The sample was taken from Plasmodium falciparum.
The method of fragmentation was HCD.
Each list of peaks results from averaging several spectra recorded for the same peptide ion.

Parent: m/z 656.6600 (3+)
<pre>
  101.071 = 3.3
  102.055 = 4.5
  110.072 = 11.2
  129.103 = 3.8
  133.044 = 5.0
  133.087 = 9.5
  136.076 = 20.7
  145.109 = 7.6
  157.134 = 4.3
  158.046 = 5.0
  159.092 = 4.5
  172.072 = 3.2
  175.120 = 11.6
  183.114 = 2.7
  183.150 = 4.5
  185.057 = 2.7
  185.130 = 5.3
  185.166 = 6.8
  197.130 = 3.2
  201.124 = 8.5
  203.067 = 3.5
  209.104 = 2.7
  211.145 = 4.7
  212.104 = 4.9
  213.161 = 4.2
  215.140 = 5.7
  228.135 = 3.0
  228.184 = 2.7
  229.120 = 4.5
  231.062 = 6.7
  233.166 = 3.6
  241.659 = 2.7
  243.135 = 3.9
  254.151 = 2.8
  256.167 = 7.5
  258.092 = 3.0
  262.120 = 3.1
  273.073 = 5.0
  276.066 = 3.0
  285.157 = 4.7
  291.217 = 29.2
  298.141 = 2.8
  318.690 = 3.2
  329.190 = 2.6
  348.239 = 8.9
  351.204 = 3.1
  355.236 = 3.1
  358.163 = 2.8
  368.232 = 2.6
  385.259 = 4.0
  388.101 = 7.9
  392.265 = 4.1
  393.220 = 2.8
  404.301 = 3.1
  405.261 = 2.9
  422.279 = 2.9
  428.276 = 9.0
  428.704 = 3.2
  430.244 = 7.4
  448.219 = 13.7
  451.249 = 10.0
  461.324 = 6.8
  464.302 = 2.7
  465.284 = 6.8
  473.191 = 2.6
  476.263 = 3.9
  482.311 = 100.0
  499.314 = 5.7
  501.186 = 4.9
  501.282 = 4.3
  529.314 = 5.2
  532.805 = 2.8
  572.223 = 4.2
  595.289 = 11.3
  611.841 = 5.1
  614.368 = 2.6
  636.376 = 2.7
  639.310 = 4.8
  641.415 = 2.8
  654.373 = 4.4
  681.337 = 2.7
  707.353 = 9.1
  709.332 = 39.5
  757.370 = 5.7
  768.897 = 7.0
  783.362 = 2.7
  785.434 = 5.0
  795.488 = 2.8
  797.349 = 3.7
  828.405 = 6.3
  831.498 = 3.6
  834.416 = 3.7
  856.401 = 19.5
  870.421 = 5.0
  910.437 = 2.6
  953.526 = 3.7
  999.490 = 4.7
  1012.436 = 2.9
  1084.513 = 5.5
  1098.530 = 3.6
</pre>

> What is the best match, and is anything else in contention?
1) [iTRAQ4plex]-SSEFNFLEIC[Carbamidomethyl]DPPIR - almost certain

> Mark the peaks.
102.055 (Imm-E) | 133.044 (Imm-C(cam)) | 145.109 (whole tag) | 175.120 (y1) | 241.659 (y4++) | 368.232 (y3-NH3) | 385.259 (y3) | 448.219 (b3) | 464.302 (y4-H2O) | 465.284 (y4-NH3) | 482.311 (y4) | 595.289 (b4) | 681.337 (a5) | 709.332 (b5) | 757.370 (y6) | 828.405 (a6) | 856.401 (b6) | 999.490 (y8) | 1098.530 (b8)